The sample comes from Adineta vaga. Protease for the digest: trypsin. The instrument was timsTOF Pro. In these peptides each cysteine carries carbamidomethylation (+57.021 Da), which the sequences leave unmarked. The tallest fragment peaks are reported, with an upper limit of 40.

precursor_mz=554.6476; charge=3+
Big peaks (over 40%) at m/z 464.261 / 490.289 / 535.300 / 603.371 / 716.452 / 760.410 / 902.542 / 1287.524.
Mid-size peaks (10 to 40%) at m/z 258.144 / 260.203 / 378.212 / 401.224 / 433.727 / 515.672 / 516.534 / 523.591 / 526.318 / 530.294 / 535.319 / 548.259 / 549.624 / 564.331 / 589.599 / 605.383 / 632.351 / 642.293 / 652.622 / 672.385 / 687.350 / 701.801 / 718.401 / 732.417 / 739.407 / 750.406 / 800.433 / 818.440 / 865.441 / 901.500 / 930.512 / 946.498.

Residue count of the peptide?
14 residues long.

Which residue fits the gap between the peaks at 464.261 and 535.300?
The residue matching the gap of 71.039 is alanine (A), residue mass 71.037.

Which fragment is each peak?
490.289 = y4; 603.371 = y5 +I; 716.452 = y6 +L; 902.542 = y7 +W; 564.331 = y9²⁺ +PQ; 464.261 = b4; 535.300 = b5 +A; 632.351 = b6 +P; 760.410 = b7 +Q; 946.498 = b8 +W; 530.294 = b9²⁺ +L; 258.144 = y2-H2O; 732.417 = a7

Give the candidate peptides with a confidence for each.
NVHLAPQWLITLEK
Confidence in the match: 90%

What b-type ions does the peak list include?
b4, b5, b6, b7, b8 and b9.